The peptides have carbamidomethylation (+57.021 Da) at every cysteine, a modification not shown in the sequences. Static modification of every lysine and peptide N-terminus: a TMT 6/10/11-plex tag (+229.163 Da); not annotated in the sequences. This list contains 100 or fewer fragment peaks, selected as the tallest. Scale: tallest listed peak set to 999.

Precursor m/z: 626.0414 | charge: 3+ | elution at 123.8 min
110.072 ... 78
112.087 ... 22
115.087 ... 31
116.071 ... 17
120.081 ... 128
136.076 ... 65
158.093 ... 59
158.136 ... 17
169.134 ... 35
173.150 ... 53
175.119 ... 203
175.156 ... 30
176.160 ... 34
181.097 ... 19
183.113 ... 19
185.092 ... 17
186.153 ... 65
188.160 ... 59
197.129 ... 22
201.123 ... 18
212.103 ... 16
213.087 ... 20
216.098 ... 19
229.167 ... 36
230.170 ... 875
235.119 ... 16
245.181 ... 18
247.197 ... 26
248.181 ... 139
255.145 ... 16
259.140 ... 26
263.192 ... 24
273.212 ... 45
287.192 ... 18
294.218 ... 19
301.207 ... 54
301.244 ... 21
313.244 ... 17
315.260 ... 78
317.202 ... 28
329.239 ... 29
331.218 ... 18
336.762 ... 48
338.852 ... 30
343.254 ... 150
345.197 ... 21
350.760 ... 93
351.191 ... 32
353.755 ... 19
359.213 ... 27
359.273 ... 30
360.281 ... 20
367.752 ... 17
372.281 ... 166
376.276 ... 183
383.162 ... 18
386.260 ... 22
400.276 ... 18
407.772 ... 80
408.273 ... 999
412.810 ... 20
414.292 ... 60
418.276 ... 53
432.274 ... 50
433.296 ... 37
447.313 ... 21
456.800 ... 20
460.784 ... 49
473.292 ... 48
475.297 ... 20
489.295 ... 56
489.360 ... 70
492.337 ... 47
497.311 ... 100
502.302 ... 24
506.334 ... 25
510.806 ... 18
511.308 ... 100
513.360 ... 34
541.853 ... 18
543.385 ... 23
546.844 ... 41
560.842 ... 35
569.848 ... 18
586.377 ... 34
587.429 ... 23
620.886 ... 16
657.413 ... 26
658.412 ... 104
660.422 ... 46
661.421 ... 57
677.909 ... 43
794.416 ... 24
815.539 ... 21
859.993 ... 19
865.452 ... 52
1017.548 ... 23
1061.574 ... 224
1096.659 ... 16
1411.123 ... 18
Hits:
- IKDPVAGTNFVTR: near certain, 99%
Formula: C79[13C]8H144N20[15N]2O23
Error: +2.1 ppm
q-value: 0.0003
Observed mass: 1875.102 Da
Matched peaks:
ion	m/z
imm R-NH3	112.087
imm F	120.081
y1-NH3	158.093
y1	175.119
tag ion	230.170
y2-NH3	259.140
a1	315.260
b1	343.254
b2++	350.760
b3++	408.273
b4++	456.800
b5++	506.334
b6++	541.853
b8++	620.886
b9++	677.909
y7	794.416
b3	815.539
y8	865.452
y10	1061.574

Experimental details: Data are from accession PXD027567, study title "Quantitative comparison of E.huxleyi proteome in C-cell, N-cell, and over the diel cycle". Taxonomy: Emiliania huxleyi. Cleaved with trypsin. Fragmentation was carried out by HCD, with Q Exactive HF as the instrument.